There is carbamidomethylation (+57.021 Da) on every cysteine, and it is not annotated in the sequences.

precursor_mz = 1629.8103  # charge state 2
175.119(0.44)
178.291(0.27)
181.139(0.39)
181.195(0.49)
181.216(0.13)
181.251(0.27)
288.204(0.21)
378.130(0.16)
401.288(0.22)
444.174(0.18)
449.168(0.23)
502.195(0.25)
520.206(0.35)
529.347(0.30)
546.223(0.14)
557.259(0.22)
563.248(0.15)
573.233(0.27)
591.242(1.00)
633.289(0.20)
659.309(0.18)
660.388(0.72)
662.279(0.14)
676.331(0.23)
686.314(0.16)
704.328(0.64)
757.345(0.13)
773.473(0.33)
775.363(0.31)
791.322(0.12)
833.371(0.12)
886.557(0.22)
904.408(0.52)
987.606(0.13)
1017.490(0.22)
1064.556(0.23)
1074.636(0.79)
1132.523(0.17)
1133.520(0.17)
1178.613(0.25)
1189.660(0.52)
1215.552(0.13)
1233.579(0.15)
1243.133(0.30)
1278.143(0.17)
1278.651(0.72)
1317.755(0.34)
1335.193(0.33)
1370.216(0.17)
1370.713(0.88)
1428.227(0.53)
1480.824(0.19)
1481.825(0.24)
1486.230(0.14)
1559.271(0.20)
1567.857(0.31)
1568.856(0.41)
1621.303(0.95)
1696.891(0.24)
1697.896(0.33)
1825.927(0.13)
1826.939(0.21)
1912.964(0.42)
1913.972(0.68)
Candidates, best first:
1. AAFDDAIAELDTLSEESYKDSTLIMQLLR [very high, 99%]
Modifications: none
Chemical formula: C142H228N34O51S
Calculated mass: 3257.6013 Da
Precursor error: +1.4 ppm
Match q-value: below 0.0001
From protein: 14-3-3 protein epsilon (Ywhae, P62259)
Location: 197-225
Order not fixed by the main ion series: A1-D5, T12-L13
Fragment ions:
175.119(0.44) <y1>
178.291(0.27) <?>
181.139(0.39) <?>
181.195(0.49) <?>
181.216(0.13) <?>
181.251(0.27) <?>
288.204(0.21) <y2>
378.130(0.16) <internal FDD>
401.288(0.22) <y3>
444.174(0.18) <?>
449.168(0.23) <internal AFDD>
502.195(0.25) <b5-H2O>
520.206(0.35) <b5>
529.347(0.30) <y4>
546.223(0.14) <?>
557.259(0.22) <?>
563.248(0.15) <a6>
573.233(0.27) <b6-H2O>
591.242(1.00) <b6>
633.289(0.20) <?>
659.309(0.18) <?>
660.388(0.72) <y5>
662.279(0.14) <?>
676.331(0.23) <a7>
686.314(0.16) <b7-H2O>
704.328(0.64) <b7>
757.345(0.13) <?>
773.473(0.33) <y6>
775.363(0.31) <b8>
791.322(0.12) <?>
833.371(0.12) <?>
886.557(0.22) <y7>
904.408(0.52) <b9>
987.606(0.13) <y8>
1017.490(0.22) <b10>
1064.556(0.23) <?>
1074.636(0.79) <y9>
1132.523(0.17) <b11>
1133.520(0.17) <b11 M+1>
1178.613(0.25) <?>
1189.660(0.52) <y10>
1215.552(0.13) <b12-H2O>
1233.579(0.15) <?>
1243.133(0.30) <?>
1278.143(0.17) <y22^2>
1278.651(0.72) <?>
1317.755(0.34) <y11>
1335.193(0.33) <?>
1370.216(0.17) <y24^2>
1370.713(0.88) <?>
1428.227(0.53) <?>
1480.824(0.19) <y12>
1481.825(0.24) <y12 M+1>
1486.230(0.14) <?>
1559.271(0.20) <?>
1567.857(0.31) <y13>
1568.856(0.41) <y13 M+1>
1621.303(0.95) <precursor-NH3^2>
1696.891(0.24) <y14>
1697.896(0.33) <y14 M+1>
1825.927(0.13) <y15>
1826.939(0.21) <y15 M+1>
1912.964(0.42) <y16>
1913.972(0.68) <y16 M+1>

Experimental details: The biological source of the sample is Mus musculus. Recorded for this sample: material: chromatoid body from testis; genotype: Smg6 germ-cell conditional knockout (Ngn3-Cre); extract: DDX4 immunoprecipitation (chromatoid body isolation). Digestion was done with trypsin. Note that the data were acquired on LTQ Orbitrap Elite with HCD fragmentation.